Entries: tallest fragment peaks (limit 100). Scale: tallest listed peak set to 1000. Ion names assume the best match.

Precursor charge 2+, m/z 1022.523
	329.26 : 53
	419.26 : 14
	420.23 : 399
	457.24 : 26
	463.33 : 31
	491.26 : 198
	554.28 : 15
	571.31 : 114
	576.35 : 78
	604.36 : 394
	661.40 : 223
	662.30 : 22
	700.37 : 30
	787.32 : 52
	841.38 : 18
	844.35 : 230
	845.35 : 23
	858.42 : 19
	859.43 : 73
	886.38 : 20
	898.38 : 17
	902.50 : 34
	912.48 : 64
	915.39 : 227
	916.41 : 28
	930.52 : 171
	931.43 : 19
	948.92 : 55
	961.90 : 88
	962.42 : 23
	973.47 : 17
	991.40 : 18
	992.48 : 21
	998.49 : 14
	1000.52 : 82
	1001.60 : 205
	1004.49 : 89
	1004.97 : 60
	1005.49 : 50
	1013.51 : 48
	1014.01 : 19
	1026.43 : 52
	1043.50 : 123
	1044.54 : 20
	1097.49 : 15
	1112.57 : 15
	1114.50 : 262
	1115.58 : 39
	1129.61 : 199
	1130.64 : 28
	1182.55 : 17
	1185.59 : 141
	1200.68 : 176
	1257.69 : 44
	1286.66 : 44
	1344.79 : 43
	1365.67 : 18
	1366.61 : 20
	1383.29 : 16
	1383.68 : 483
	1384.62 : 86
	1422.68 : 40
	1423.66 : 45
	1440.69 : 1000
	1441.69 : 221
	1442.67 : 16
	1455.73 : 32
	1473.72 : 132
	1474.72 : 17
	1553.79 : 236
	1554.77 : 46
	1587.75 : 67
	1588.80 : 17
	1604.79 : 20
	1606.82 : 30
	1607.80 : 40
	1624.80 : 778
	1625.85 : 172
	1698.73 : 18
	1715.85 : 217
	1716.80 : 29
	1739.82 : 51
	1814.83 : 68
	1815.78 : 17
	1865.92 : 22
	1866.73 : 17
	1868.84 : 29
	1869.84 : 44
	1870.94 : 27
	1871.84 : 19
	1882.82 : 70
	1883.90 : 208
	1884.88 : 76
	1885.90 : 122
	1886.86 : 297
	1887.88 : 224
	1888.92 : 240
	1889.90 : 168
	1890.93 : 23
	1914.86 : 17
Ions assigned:
mz,ion
329.26,y3 +PGR
457.24,y4 +Q
571.31,y5 +N
700.37,y6 +E
787.32,y7 +S
844.35,y8 +G
915.39,y9 +A
1043.50,y10 +Q
1114.50,y11 +A
1185.59,y12 +A
1286.66,y13 +T
1383.68,y14 +P
1440.69,y15 +G
1553.79,y16 +L
1624.80,y17 +A
420.23,b1 +(+304.21)-D
491.26,b2 +A
604.36,b3 +L
661.40,b4 +G
859.43,b6 +PT
930.52,b7 +A
1001.60,b8 +A
1129.61,b9 +Q
1200.68,b10 +A
1257.69,b11 +G
1344.79,b12 +S
1473.72,b13 +E
1587.75,b14 +N
1715.85,b15 +Q
1869.84,b17 +PG
1026.43,y10-NH3
1365.67,y14-H2O
1366.61,y14-NH3
1422.68,y15-H2O
1423.66,y15-NH3
1606.82,y17-H2O
1607.80,y17-NH3
912.48,b7-H2O
1112.57,b9-NH3
1455.73,b13-H2O
463.33,a2
576.35,a3
902.50,a7
1013.51,p-H2O²⁺
662.30,b4 isotope
845.35,y8 isotope
916.41,y9 isotope
931.43,b7 isotope
1044.54,y10 isotope
1115.58,y11 isotope
1130.64,b9 isotope
1384.62,y14 isotope
1441.69,y15 isotope
1474.72,b13 isotope
1554.77,y16 isotope
1588.80,b14 isotope
1625.85,y17 isotope
1716.80,b15 isotope
1870.94,b17 isotope
Likeliest peptide: (+304.21)-DALGPTAAQAGSENQPGR
Est. probability: 99%
Alternative assignments: -
Theoretical neutral mass: 2043.0306 Da
Backbone bonds with an ion: 16 of 17
From protein: Alanine--tRNA ligase (alaS, A0A291Q3J4)
Location: 585-602
Protein's organism: Streptomyces formicae
Order not fixed by the main ion series: P16-G17

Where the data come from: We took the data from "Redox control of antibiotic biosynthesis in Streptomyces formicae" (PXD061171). Sample: Streptomyces formicae. Biomass from SFM agar (5 days, cellophane) lysed in SDS, chloroform/methanol precipitation, trypsin digestion in SDC, TMT16plex labelling, pooled, high-pH reversed-phase fractionation, LC-MS/MS on Orbitrap Eclipse. Recorded for this sample: material: whole-cell biomass; medium: SFM agar; time: 5 days growth. Proteins were subjected to digestion with trypsin. Spectra were recorded on Orbitrap Eclipse using CID fragmentation. The fragment scans are low resolution (about ±0.5 m/z).